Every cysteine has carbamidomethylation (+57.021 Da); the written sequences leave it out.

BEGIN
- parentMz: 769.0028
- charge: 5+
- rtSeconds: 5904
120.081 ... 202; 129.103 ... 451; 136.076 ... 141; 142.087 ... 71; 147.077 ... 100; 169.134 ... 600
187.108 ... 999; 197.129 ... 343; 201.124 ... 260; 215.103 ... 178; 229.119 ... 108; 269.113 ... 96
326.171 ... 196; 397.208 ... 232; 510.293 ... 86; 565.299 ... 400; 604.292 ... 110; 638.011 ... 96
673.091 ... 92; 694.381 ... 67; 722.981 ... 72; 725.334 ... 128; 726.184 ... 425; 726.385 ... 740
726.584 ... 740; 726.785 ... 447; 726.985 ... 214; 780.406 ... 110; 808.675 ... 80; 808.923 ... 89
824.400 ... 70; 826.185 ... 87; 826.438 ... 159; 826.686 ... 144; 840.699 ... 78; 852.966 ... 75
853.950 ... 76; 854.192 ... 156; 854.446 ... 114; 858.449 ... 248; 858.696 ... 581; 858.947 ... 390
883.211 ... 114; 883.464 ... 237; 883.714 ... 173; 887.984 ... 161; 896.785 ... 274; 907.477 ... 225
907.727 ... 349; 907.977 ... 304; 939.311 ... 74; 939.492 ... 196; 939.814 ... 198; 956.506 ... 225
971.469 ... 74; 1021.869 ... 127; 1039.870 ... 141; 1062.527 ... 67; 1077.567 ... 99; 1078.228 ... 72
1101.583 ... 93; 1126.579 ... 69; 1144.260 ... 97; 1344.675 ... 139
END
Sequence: DVPVEALTTVKPYCNEIHAQAQLWLKRDPKASY
How sure: fairly confident
PTMs: only the fixed ones
Elemental formula: C173H270N46O51S
Explained intensity: 43%
Cleavages seen: 8 of 32
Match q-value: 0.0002
Observed mass: 3839.978 Da
Residues whose order the peaks leave open: D1-V2, P3-V4, E5-L7, T8-K11, P12-I17, A19-D28, P29-A31, S32-Y33
Identified fragments:
| m/z | ion |
|---|---|
| 269.11 | y2 |
| 565.30 | y5 |
| 887.98 | y15(2+) |
| 956.51 | y16(2+) |
| 638.01 | y16(3+) |
| 1344.68 | y22(2+) |
| 896.79 | y22(3+) |
| 1039.87 | y26(3+) |
| 1144.26 | y29(3+) |
| 726.18 | y31(5+) |
| 215.10 | b2 |
| 187.11 | a2 |
| 326.17 | internal PVE |
| 397.21 | internal PVEA |
| 510.29 | internal PVEAL |
| 136.08 | immonium Y |
| 726.39 | y31(5+)+i |
| 726.58 | y31(5+)+2i |
| 726.79 | y31(5+)+3i |

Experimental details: Proteins were digested with Asp-N. MS instrument: Orbitrap Exploris 480 | fragmentation: HCD.